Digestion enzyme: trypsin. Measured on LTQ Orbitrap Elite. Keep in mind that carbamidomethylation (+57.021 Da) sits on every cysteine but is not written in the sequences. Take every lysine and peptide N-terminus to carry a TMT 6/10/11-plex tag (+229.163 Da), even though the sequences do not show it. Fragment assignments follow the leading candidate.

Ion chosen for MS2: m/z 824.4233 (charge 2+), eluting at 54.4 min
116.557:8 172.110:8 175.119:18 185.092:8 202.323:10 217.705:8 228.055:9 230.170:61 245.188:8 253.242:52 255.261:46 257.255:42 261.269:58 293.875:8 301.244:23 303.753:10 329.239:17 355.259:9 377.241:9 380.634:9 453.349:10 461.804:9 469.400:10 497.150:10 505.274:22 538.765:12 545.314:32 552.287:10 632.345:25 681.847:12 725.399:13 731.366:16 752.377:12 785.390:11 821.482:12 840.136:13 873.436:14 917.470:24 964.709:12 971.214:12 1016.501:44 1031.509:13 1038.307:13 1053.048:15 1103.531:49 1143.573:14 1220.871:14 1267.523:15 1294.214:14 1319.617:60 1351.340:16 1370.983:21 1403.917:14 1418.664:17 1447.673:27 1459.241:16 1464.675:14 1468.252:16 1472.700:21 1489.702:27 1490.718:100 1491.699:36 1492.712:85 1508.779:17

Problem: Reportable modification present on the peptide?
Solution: No, none.

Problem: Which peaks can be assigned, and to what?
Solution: [(175.12, "y1"), (505.27, "y4"), (731.37, "y6"), (1016.50, "y9"), (1103.53, "y10"), (1319.62, "y12"), (329.24, "b1"), (545.31, "b3"), (632.35, "b4"), (917.47, "b7"), (1143.57, "b9"), (301.24, "a1"), (230.17, "intact tag")]

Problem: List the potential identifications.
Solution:
#1 VSESPSTPETTQR (0.99)